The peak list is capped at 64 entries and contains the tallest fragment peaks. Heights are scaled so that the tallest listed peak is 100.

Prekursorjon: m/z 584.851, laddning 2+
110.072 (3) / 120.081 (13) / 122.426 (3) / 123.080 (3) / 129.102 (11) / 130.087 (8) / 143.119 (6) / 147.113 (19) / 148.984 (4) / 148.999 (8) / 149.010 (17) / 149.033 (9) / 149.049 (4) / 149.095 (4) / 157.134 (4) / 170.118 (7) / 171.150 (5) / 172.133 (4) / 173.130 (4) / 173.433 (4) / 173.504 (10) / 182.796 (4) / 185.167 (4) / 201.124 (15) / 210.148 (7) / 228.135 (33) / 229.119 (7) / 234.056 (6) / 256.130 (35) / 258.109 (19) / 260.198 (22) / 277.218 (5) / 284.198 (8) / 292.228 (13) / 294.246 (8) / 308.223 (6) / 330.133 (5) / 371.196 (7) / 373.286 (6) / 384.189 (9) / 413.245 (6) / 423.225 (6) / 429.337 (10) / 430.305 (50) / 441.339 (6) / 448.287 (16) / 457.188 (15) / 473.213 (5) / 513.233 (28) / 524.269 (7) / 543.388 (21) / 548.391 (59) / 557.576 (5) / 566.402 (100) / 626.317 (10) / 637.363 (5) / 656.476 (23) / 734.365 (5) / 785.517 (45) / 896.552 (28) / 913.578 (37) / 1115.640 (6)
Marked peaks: 129.10 = y1-H2O, 130.09 = y1-NH3, 147.11 = y1, 228.14 = a3, 256.13 = b3, 258.11 = QE internal, 260.20 = y2, 284.20 = LIG internal, 371.20 = IQE internal, 373.29 = y3, 384.19 = b4, 430.31 = y4, 448.29 = y8-H2O^2, 513.23 = b5, 543.39 = y5, 626.32 = b6, 656.48 = y6, 785.52 = y7, 896.55 = y8-NH3, 913.58 = y8
Proposed peptide: [Formyl]-GGIQELIGLIK
Confidence in the match: highly likely, 85%
Competing matches: another sequence or form, less likely, 15%
Modifications: formylation on the N-terminus; Molecular formula: C53H93N13O16; Calculated monoisotopic mass: 1167.6863 Da; Intensity explained: 51%; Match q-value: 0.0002; Taxon: Homo sapiens; Precursor neutral mass: 1167.687 Da

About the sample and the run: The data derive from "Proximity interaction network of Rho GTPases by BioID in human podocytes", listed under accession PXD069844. The sample was obtained from Homo sapiens. Experimental condition: material: immortalized podocytes, streptavidin pulldown; treatment: BioID bait Cdc42; genotype: wild type. The protease here was trypsin. MS instrument: Orbitrap Fusion.